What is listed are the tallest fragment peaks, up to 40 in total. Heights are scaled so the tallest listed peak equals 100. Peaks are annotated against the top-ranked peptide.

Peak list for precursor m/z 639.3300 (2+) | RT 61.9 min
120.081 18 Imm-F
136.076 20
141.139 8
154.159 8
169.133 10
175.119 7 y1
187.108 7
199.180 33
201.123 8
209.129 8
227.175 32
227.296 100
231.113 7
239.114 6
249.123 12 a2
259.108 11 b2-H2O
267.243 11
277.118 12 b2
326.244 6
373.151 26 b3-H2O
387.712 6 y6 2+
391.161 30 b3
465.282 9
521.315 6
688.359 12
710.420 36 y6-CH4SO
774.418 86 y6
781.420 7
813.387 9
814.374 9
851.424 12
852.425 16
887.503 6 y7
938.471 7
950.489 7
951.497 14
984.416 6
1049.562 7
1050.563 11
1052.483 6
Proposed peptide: EFNIPLEM[Oxidation]LR
P(correct): 90%
Mods: oxidation on M8 | Monoisotopic mass: 1276.6486 Da | Precursor mass error: -2.4 ppm | Matched intensity: 38% | Protein match: Phosphatidylinositol 4-kinase alpha (PI4KA, P42356) | Location: 321-330 | Species: Homo sapiens | Measured neutral mass: 1276.645 Da

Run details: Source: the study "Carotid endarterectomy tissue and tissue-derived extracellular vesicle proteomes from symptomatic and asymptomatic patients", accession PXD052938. The sample was sourced from Homo sapiens. Tissue was pulverised and extracted in RIPA buffer. EVs were isolated by collagenase digestion, size exclusion chromatography and density gradient ultracentrifugation. Digestion used the PreOmics iST kit (Lys-C/trypsin). Label-free LC-MS/MS was run on an Orbitrap Exploris 480. Cleaved with trypsin. The measurements used Orbitrap Exploris 480 as the mass spectrometer and HCD for fragmentation.